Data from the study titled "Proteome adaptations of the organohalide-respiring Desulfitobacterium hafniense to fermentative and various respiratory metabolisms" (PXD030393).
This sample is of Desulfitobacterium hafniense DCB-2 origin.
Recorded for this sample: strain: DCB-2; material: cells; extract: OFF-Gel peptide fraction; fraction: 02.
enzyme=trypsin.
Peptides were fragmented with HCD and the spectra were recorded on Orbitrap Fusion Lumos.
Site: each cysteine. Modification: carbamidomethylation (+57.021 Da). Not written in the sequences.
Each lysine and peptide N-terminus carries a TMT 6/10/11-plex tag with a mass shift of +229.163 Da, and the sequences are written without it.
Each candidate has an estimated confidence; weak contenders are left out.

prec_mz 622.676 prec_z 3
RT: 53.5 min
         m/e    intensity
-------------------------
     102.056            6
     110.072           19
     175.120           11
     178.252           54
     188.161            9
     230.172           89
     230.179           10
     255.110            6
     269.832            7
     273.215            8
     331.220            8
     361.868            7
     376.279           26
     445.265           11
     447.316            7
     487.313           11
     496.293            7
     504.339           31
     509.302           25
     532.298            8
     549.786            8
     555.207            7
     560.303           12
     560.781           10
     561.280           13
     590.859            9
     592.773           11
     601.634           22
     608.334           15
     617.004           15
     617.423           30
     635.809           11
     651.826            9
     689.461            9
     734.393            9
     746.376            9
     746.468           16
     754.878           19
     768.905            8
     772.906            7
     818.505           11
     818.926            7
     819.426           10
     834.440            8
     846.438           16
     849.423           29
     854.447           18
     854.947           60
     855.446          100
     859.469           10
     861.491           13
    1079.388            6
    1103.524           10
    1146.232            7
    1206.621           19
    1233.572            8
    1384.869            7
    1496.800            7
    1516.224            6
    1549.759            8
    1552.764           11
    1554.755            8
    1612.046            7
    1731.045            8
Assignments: 376.279 is y1; 504.339 is y2; 617.423 is y3; 746.468 is y4; 861.491 is y5; 509.302 is y6^2; 331.220 is b1; 445.265 is b2; 532.298 is b3; 734.393 is b5; 849.423 is b6; 560.781 is b8^2; 487.313 is y2-17; 608.334 is y8-18^2; 1103.524 is b8-17; 617.004 is p-17^3; 102.056 is immonium E; 230.172 is cleaved tag; 561.280 is b8^2 iso1
What it could be:
- TNSTTDRDEIQK (confidence 0.99)
From protein: Flagellin (Dhaf_4189, B8FTV4) | Residues: 101-112 | Termini: one end was not made by the enzyme